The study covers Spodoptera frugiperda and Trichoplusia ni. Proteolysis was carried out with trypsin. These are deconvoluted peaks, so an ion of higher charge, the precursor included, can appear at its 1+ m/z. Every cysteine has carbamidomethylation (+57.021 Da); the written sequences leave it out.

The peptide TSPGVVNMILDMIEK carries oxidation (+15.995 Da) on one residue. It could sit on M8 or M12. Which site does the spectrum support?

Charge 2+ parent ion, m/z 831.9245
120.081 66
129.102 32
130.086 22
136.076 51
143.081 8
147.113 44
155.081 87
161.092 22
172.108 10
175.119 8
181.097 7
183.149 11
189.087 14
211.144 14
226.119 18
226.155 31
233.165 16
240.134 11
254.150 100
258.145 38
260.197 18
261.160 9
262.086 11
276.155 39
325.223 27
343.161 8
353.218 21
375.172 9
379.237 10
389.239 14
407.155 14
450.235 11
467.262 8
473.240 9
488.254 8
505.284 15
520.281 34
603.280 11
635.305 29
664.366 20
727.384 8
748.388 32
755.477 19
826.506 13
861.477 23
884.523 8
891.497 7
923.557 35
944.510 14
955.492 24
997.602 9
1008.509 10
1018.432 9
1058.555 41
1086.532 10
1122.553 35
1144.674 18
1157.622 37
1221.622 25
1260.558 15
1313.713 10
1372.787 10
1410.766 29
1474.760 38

The residue carrying it is M8: TSPGVVNM[Oxidation]ILDMIEK. The signal assigned to y4 at 520.281, y5 at 635.305 and y6 at 748.388 is compatible with M8 and not with M12.

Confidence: very high
Fragment annotation:
- 129.102: y1-H2O
- 130.086: y1-NH3
- 147.113: y1
- 161.092: a2
- 189.087: b2
- 254.150: internal-PGV
- 258.145: a3
- 276.155: y2
- 343.161: b4
- 353.218: internal-PGVV
- 375.172: internal-NM[Oxidation]I
- 389.239: y3
- 467.262: internal-PGVVN
- 473.240: internal-ILDM
- 488.254: internal-NM[Oxidation]IL
- 520.281: y4
- 635.305: y5
- 748.388: y6
- 861.477: y7
- 944.510: y8-CH4SO
- 1008.509: y8
- 1058.555: y9-CH4SO
- 1122.553: y9
- 1157.622: y10-CH4SO
- 1221.622: y10
- 1313.713: y12-CH4SO
- 1410.766: y13-CH4SO
- 1474.760: y13